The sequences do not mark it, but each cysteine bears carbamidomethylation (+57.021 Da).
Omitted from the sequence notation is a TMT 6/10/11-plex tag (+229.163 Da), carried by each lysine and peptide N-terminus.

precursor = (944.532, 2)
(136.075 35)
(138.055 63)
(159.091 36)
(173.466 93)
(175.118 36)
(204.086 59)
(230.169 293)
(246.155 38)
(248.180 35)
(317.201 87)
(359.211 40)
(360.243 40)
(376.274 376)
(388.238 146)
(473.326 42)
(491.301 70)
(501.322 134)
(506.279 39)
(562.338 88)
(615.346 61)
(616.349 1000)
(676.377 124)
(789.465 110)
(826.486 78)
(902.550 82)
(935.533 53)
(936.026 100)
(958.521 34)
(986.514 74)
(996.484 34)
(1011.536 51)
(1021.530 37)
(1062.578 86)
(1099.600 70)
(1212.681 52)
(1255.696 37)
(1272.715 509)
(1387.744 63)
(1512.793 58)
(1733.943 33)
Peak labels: b4 = 616.349, y9 = 1272.715, y1 = 376.274, whole tag = 230.169, b2 = 388.238, b3 = 501.322, y4 = 676.377, y5 = 789.465, p-NH3++ = 936.026, y3 = 562.338, b1 = 317.201, y7 = 1062.578, y6 = 902.550, b6 = 826.486, b7 = 986.514, y2 = 491.301, b8 = 1099.600, y10 = 1387.744, b12 = 1512.793, p-H2O++ = 935.533, b9 = 1212.681, a3 = 473.326, a2 = 360.243, y9-NH3 = 1255.696, a7 = 958.521
Likeliest peptide: SALDPLCLLNADK
P(correct): 99%
Modifications: only the fixed ones; Chemical formula: C77[13C]8H144N18[15N]2O25S; Monoisotopic mass: 1887.0541 Da; Explained intensity: 85%; Bond coverage: 11 of 12; From protein: D-lactate dehydrogenase (cytochrome) (CTHT_0073400, G0SHU4); Location: 584-596; Neutral mass: 1887.049 Da

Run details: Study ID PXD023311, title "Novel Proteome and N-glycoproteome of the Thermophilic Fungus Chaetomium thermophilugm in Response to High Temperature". Sample origin: Thermochaetoides thermophila. Recorded for this sample: strain: CGMCC 3.17990; material: mycelium; medium: CCM medium; time: 3 days growth; temperature: 30, 50 and 55 °C mixed in one TMT set; fraction: 10. Proteins were cut into peptides with trypsin. Instrument used: Q Exactive Plus. Fragmentation used: HCD.